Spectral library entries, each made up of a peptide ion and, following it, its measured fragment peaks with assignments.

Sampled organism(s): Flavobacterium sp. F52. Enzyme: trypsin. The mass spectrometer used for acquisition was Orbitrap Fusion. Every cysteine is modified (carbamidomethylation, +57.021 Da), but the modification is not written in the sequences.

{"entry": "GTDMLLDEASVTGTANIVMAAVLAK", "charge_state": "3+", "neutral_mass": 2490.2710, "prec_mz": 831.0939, "mass": [217.135, 245.083, 286.138, 302.155, 323.176, 331.241, 332.236, 354.166, 377.147, 385.192, 389.239, 393.220, 401.186, 401.240, 401.742, 405.147, 413.239, 430.247, 438.229, 445.203, 484.194, 490.235, 498.208, 498.788, 500.219, 501.338, 513.245, 517.253, 518.230, 525.189, 542.437, 544.305, 546.813, 550.828, 557.746, 558.281, 572.372, 585.307, 587.300, 613.289, 615.297, 616.542, 617.285, 622.356, 631.309, 632.213, 636.794, 637.319, 663.322, 679.313, 680.382, 703.414, 706.320, 716.406, 722.829, 724.338, 731.327, 744.317, 746.327, 748.044, 779.852, 800.416, 802.413, 802.484, 806.385, 809.461, 815.435, 816.422, 819.405, 824.003, 826.079, 826.458, 835.365, 845.361, 856.398, 875.376, 879.444, 891.396, 915.563, 921.444, 921.987, 922.974, 946.408, 957.016, 969.497, 973.452, 974.431, 979.032, 979.515, 997.481, 1026.558, 1029.607, 1030.623, 1031.507, 1035.076, 1043.477, 1045.064, 1064.492, 1067.005, 1411.640], "intensity": [7, 8, 6, 6, 11, 11, 6, 6, 7, 7, 6, 6, 7, 6, 15, 8, 7, 6, 9, 9, 8, 6, 7, 8, 5, 6, 8, 9, 17, 6, 6, 7, 7, 11, 11, 12, 14, 7, 7, 18, 6, 6, 13, 7, 24, 14, 8, 6, 6, 7, 22, 27, 11, 6, 6, 10, 8, 6, 15, 6, 11, 7, 7, 100, 7, 11, 8, 7, 6, 8, 10, 6, 6, 6, 6, 9, 6, 6, 10, 8, 7, 7, 10, 6, 8, 6, 6, 10, 14, 6, 6, 6, 13, 8, 7, 6, 9, 6, 7, 6], "label": ["", "", "", "", "", "", "", "", "a4", "", "", "", "", "", "y8++", "b4", "", "", "", "", "", "", "", "", "b5-H2O", "y5", "", "", "b5", "", "", "", "", "y11++", "", "", "y6", "", "", "b6-H2O", "", "", "", "", "b6", "", "", "", "", "", "y14++", "y7", "", "", "", "", "", "", "b7", "", "", "", "", "y8", "", "", "", "", "", "", "", "", "", "", "", "b8", "", "", "y9", "", "y19-H2O++", "", "b9", "", "", "", "", "", "", "", "", "y10", "", "", "y21-H2O++", "", "", "", "", ""]}
Probability correct: 99%

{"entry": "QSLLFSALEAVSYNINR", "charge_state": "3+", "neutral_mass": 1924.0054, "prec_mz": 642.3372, "mass": [216.098, 228.134, 258.145, 261.154, 276.175, 277.143, 288.209, 289.165, 305.163, 311.172, 313.161, 318.135, 329.682, 338.144, 339.210, 365.143, 365.203, 367.233, 374.171, 385.218, 397.241, 401.203, 402.245, 406.695, 418.223, 419.215, 424.710, 425.239, 426.244, 430.744, 431.258, 442.266, 461.235, 461.273, 468.279, 469.246, 487.266, 495.267, 498.207, 500.265, 513.270, 516.288, 521.790, 530.786, 543.320, 548.276, 561.338, 571.282, 571.316, 572.306, 572.335, 582.321, 589.329, 597.327, 598.292, 600.339, 607.244, 614.838, 617.299, 624.334, 634.304, 636.654, 656.362, 658.351, 660.340, 661.352, 662.379, 676.362, 679.350, 706.371, 711.378, 712.369, 715.435, 718.371, 720.403, 729.389, 746.346, 747.402, 749.354, 766.381, 770.391, 803.557, 824.447, 842.474, 843.474, 860.497, 862.488, 865.449, 868.763, 913.494, 930.493, 936.487, 954.494, 971.522, 989.536, 1048.527, 1060.580, 1065.530, 1094.611, 1178.616], "intensity": [1, 2, 3, 3, 2, 3, 2, 3, 2, 2, 1, 2, 2, 2, 2, 2, 3, 2, 1, 2, 2, 1, 5, 2, 2, 2, 2, 2, 3, 9, 4, 2, 1, 2, 3, 2, 3, 9, 2, 2, 2, 18, 2, 7, 2, 2, 2, 3, 7, 6, 2, 5, 6, 2, 2, 2, 2, 2, 2, 3, 2, 2, 3, 7, 2, 2, 2, 3, 28, 2, 3, 4, 3, 4, 2, 12, 2, 16, 4, 100, 2, 2, 2, 3, 4, 3, 2, 32, 2, 2, 3, 23, 2, 2, 3, 2, 2, 14, 2, 2], "label": ["b2", "int(NI)", "int(AVS)", "", "", "", "", "y2", "", "b3-H2O", "", "", "", "", "", "int(SYN)", "", "", "", "y3-NH3", "", "int(SALE)", "y3", "", "", "", "y7-NH3++", "b4-NH3", "", "", "", "b4", "", "int(SLLF)", "", "", "", "", "", "", "", "y4", "", "", "", "", "a5", "", "b5-H2O", "b5-NH3", "", "", "b5", "", "", "", "", "", "", "", "", "", "", "b6-H2O", "y12-NH3++", "", "", "b6", "y5", "", "", "", "", "", "", "b7-H2O", "", "b7", "y6-NH3", "y6", "", "", "", "b8-H2O", "", "b8", "", "y7", "", "", "", "y8", "", "b9-H2O", "b9", "", "", "y9", "", "y10"]}
Probability correct: 90%

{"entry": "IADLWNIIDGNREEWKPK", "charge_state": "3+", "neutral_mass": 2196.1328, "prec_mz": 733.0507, "mass": [300.155, 385.245, 413.238, 417.718, 419.246, 431.213, 458.240, 473.753, 478.744, 479.240, 483.221, 487.751, 490.750, 526.778, 530.805, 534.268, 535.288, 535.779, 544.290, 547.751, 556.751, 572.298, 595.327, 595.821, 599.316, 600.333, 604.785, 609.825, 613.292, 617.829, 629.808, 630.309, 633.666, 633.999, 635.314, 643.323, 660.837, 668.345, 670.335, 671.669, 673.294, 676.639, 685.346, 686.352, 686.849, 690.039, 690.313, 695.690, 696.319, 714.008, 717.374, 718.341, 722.686, 726.381, 727.368, 727.691, 734.679, 734.751, 734.841, 735.023, 735.033, 736.687, 742.893, 748.335, 750.344, 752.366, 755.398, 775.357, 777.373, 799.914, 802.077, 828.397, 839.767, 841.500, 844.418, 861.412, 864.389, 877.801, 884.451, 891.923, 892.955, 916.137, 924.445, 928.985, 929.468, 949.501, 950.005, 965.433, 974.497, 979.944, 993.009, 1002.522, 1007.010, 1007.510, 1034.012, 1042.530, 1043.960, 1087.583, 1095.483, 1112.502], "intensity": [37, 14, 17, 6, 5, 9, 5, 14, 5, 15, 14, 31, 5, 7, 5, 7, 10, 5, 27, 10, 24, 12, 10, 6, 10, 7, 8, 6, 9, 10, 6, 10, 6, 8, 11, 5, 5, 9, 5, 10, 7, 6, 5, 32, 35, 5, 5, 6, 5, 5, 5, 6, 7, 5, 13, 38, 14, 5, 10, 17, 14, 7, 24, 9, 16, 6, 7, 6, 8, 71, 7, 5, 8, 5, 10, 40, 45, 9, 10, 5, 96, 6, 6, 20, 7, 15, 23, 59, 29, 17, 5, 5, 67, 100, 6, 58, 6, 15, 7, 30], "label": ["b3", "a4", "b4", "", "", "", "", "", "", "", "", "", "", "", "", "", "", "", "", "", "", "y9++", "", "", "b5", "", "", "", "", "", "y10++", "", "", "", "", "", "", "", "", "", "", "", "", "y11++", "y11++ iso1", "", "", "", "", "", "", "", "", "", "prec-NH3+++", "", "", "", "", "", "", "", "y12++", "", "", "", "", "", "", "y13++", "", "", "", "", "", "", "", "", "", "", "y14++", "", "", "", "", "y15++", "y15++ iso1", "", "", "", "", "", "y16++", "y16++ iso1", "y17-NH3++", "y17++", "", "", "", ""]}
Probability correct: 99%